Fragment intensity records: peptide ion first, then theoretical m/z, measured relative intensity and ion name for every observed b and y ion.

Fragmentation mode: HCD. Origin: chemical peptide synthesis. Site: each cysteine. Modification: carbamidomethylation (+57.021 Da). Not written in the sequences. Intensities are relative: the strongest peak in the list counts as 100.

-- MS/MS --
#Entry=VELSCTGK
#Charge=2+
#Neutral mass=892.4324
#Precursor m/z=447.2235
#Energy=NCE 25
Mass, intensity, label
147.1128, 1, y1
204.1343, 2, y2
229.1183, 54, b2
276.6259, 1, y5(2+)
305.1819, 4, y3
333.1680, 3, y6(2+)
342.2024, 2, b3
397.6893, 1, y7(2+)
429.2344, 1, b4
465.2126, 5, y4
552.2446, 26, y5
589.2650, 1, b5
665.3287, 100, y6
794.3713, 29, y7

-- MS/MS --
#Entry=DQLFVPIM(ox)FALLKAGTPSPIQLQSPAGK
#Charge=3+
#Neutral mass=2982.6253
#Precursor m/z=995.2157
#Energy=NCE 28
Mass, intensity, label
147.1128, 2, y1
204.1343, 3, y2
244.0928, 100, b2
275.1714, 2, y3
357.1768, 74, b3
372.2242, 21, y4
459.2562, 12, y5
471.2744, 2, y9(2+)
504.2453, 29, b4
519.8007, 3, y10(2+)
587.3148, 6, y6
603.3137, 7, b5
611.8431, 3, y12(2+)
662.3670, 1, y13(2+)
700.3988, 7, y7
790.4437, 2, y16(2+)
802.4495, 11, b14(2+)
828.4574, 6, y8
1012.5806, 2, y20(2+)
1038.5942, 9, y10
1086.0983, 2, y21(2+)
1142.6241, 2, b21(2+)
1191.1667, 25, y23(2+)
1222.6790, 18, y12
1240.7009, 8, y24(2+)
1314.2351, 7, y25(2+)
1323.7267, 3, y13
1370.7771, 2, y26(2+)
1380.7482, 11, y14
1451.7853, 10, y15
1579.8802, 7, y16
1692.9644, 3, y17
1806.0483, 1, y18

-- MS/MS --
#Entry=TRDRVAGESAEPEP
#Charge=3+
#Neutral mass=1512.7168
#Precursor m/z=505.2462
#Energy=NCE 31
Mass, intensity, label
116.0706, 61, y1
342.1660, 3, y3
373.1830, 5, b3
443.2305, 4, b8(2+)
486.7465, 6, b9(2+)
522.2651, 15, b10(2+)
586.7864, 100, b11(2+)
635.3127, 14, b12(2+)
699.8340, 84, b13(2+)

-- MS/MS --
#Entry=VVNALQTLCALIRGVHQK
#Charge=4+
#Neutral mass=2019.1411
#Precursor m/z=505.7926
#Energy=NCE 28
Mass, intensity, label
147.1128, 1, y1
199.1441, 16, b2
242.1453, 2, y6(3+)
275.1714, 4, y2
313.1870, 13, b3
341.2137, 1, y9(3+)
362.7143, 1, y6(2+)
384.2242, 24, b4
394.5573, 6, y10(3+)
412.2303, 4, y3
419.2563, 2, y7(2+)
432.2519, 5, y11(3+)
465.9345, 1, y12(3+)
475.7983, 5, y8(2+)
497.3082, 12, b5
508.6207, 1, y13(3+)
511.3169, 17, y9(2+)
546.3154, 2, y14(3+)
568.3202, 2, y5
591.3322, 100, y10(2+)
608.0087, 1, y16(3+)
625.3525, 6, b17(3+)
625.3668, 6, b6
647.8743, 31, y11(2+)
698.3981, 68, y12(2+)
724.4213, 2, y6
726.4145, 7, b7
762.4274, 25, y13(2+)
818.9694, 10, y14(2+)
837.5054, 2, y7
854.4880, 3, y15(2+)
950.5894, 1, y8
1021.6265, 1, y9
1181.6572, 1, y10

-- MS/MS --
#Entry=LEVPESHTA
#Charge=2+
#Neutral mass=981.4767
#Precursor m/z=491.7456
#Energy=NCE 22
Mass, intensity, label
191.1026, 1, y2
243.1339, 78, b2
321.1481, 8, y6(2+)
328.1616, 1, y3
342.2024, 32, b3
370.6823, 17, y7(2+)
415.1936, 2, y4
435.2036, 1, y8(2+)
439.2551, 1, b4
447.2218, 1, b8(2+)
544.2361, 2, y5
568.2977, 1, b5
641.2889, 100, y6
740.3574, 39, y7
792.3887, 1, b7
869.4000, 4, y8

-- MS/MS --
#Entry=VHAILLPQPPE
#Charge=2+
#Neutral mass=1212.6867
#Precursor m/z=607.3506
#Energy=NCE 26
Mass, intensity, label
148.0604, 1, y1
237.1346, 1, b2
245.1132, 9, y2
308.1717, 2, b3
342.1660, 100, y3
372.7420, 1, b7(2+)
421.2558, 5, b4
436.7713, 2, b8(2+)
470.2245, 1, y4
485.2976, 2, b9(2+)
533.8240, 1, b10(2+)
534.3398, 11, b5
567.2773, 5, y5
647.4239, 36, b6
680.3614, 2, y6
744.4767, 2, b7
793.4454, 1, y7
872.5353, 36, b8
969.5880, 2, b9
977.5666, 1, y9

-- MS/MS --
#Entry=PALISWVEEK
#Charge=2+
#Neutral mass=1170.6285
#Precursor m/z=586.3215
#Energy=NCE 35
Mass, intensity, label
147.1128, 62, y1
169.0972, 100, b2
276.1554, 11, y2
282.1812, 66, b3
405.1980, 19, y3
504.2664, 23, y4
690.3457, 25, y5
777.3777, 47, y6
890.4618, 32, y7
1003.5459, 27, y8
1074.5830, 25, y9

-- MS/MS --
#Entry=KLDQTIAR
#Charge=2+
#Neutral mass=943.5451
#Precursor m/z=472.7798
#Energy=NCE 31
Mass, intensity, label
175.1190, 13, y1
242.1863, 7, b2
246.1561, 5, y2
294.6768, 1, y5(2+)
357.2133, 8, b3
359.2401, 5, y3
408.7323, 1, y7(2+)
460.2878, 15, y4
485.2718, 1, b4
586.3195, 1, b5
588.3464, 43, y5
699.4036, 1, b6
703.3734, 100, y6
770.4407, 1, b7
816.4574, 81, y7

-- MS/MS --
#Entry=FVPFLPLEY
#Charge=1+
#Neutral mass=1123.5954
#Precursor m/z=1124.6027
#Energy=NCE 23
Mass, intensity, label
182.0812, 1, y1
247.1441, 1, b2
311.1237, 4, y2
344.1969, 2, b3
424.2078, 1, y3
491.2653, 7, b4
521.2606, 100, y4
604.3494, 42, b5
634.3447, 9, y5
701.4021, 2, b6
781.4131, 1, y6
814.4861, 3, b7
878.4658, 38, y7
943.5287, 9, b8
977.5342, 1, y8

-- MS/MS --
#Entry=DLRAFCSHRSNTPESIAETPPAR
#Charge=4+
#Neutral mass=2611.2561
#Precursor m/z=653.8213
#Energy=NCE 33
Mass, intensity, label
175.1190, 34, y1
220.6344, 13, y4(2+)
229.1183, 100, b2
343.2088, 12, y3
440.2616, 57, y4
541.3093, 34, y5
557.9267, 14, b14(3+)
586.9374, 25, b15(3+)
670.3519, 35, y6
672.8149, 5, b11(2+)
723.3387, 29, b12(2+)
741.3890, 48, y7
836.3865, 33, b14(2+)
879.9025, 39, b15(2+)
936.4445, 14, b16(2+)
941.5051, 6, y9
971.9631, 11, b17(2+)
1036.4844, 8, b18(2+)

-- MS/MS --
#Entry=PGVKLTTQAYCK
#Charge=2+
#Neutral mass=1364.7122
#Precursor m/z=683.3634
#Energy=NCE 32
Mass, intensity, label
147.1128, 23, y1
155.0815, 59, b2
254.1499, 54, b3
307.1435, 100, y2
382.2449, 25, b4
413.2451, 4, b8(2+)
470.2068, 25, y3
495.3289, 22, b5
541.2439, 21, y4
556.7921, 23, y9(2+)
596.3766, 6, b6
606.3263, 5, y10(2+)
634.8370, 28, y11(2+)
770.3502, 25, y6
825.4828, 7, b8
871.3978, 72, y7
896.5200, 22, b9
984.4819, 89, y8
1059.5834, 18, b10
1112.5769, 48, y9
1219.6140, 7, b11
1268.6667, 6, y11

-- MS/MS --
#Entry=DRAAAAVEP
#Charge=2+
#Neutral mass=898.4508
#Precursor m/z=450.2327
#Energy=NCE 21
Mass, intensity, label
116.0706, 79, y1
245.1132, 5, y2
278.6455, 2, b6(2+)
328.1797, 7, b7(2+)
392.7010, 6, b8(2+)
414.2096, 1, b4
415.2187, 1, y4
485.2467, 2, b5
556.2838, 18, b6
557.2930, 4, y6
655.3522, 44, b7
784.3948, 100, b8